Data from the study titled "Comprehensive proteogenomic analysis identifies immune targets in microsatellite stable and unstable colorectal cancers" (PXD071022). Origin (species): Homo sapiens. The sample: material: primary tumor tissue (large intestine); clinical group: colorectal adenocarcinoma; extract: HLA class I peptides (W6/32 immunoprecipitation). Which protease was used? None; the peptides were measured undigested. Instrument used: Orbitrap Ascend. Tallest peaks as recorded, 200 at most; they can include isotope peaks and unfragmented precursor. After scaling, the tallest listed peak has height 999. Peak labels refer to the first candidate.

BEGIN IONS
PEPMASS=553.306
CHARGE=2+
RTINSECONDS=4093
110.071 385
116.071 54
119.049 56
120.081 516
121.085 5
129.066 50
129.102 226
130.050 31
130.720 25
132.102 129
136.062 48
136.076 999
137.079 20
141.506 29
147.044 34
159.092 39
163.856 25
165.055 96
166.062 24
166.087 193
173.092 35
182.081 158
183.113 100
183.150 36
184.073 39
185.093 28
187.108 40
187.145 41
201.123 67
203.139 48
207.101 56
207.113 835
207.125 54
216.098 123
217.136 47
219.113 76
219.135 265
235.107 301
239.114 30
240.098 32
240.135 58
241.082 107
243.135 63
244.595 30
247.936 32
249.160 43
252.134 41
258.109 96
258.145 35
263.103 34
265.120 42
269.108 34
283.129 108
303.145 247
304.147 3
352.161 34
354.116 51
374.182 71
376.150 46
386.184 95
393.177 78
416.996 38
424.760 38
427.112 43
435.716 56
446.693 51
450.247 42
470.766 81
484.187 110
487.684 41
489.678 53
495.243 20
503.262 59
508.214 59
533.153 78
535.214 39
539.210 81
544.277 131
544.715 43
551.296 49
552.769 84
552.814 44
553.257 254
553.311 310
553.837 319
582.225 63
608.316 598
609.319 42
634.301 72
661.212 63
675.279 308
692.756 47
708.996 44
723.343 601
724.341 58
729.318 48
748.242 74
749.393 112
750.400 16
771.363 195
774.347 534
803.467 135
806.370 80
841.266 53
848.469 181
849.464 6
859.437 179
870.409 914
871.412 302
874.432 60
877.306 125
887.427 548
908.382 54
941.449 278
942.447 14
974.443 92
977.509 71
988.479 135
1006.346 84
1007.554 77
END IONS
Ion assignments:
110.071	imm(H)
120.081	imm(F)
121.085	imm(F) M+1
136.076	imm(Y)
137.079	imm(Y) M+1
166.087	y1
240.135	b2-H2O
258.145	b2
303.145	y2
304.147	y2 M+1
374.182	y3
470.766	b8^2
749.393	y6
750.400	y6 M+1
803.467	b7
848.469	y7
977.509	y8
Rank 1: KEVVLYAHF
Chance of being right: 0.99
Modifications: none
Intensity explained: 21%
Cleavages seen: 6 of 8
Measured neutral mass: 1104.597 Da